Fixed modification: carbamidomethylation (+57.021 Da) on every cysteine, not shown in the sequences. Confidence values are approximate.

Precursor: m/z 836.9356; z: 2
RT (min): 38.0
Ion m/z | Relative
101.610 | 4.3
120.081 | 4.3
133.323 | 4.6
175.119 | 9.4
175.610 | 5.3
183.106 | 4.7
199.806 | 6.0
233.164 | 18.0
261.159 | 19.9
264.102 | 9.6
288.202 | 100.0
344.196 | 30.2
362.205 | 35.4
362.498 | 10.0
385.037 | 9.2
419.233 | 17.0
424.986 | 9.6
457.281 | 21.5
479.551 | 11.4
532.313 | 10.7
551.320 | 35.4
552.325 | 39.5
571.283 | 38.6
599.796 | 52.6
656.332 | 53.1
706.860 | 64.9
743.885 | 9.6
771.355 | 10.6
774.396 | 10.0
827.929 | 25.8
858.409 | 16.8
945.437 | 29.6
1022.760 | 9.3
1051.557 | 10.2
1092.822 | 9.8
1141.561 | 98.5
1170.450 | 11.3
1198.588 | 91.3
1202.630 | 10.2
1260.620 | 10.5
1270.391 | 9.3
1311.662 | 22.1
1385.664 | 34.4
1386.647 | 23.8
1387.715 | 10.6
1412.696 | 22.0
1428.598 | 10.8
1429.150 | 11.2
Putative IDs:
* FLTLGPVSSHSSGDLR - 0.99
Formula: C73H117N21O24 | Precursor error: -0.8 ppm | Share of listed intensity explained: 71% | Backbone bonds with an ion: 8 of 15 | Neutral mass: 1671.857 Da | Order not shown by the fragments: F1-L2, P6-V7, S9-D14
Ions assigned:
120.081 immonium F
175.119 y1
233.164 a2
261.159 b2
288.202 y2
344.196 b3-H2O
362.205 b3
457.281 b4-H2O
532.313 b5
571.283 y11++
599.796 y12++
656.332 y13++
706.860 y14++
827.929 precursor-H2O++
858.409 y8
945.437 y9
1141.561 y11
1198.588 y12
1311.662 y13
1385.664 b14
1412.696 y14

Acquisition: The fragmentation method was HCD. Origin: chemical peptide synthesis.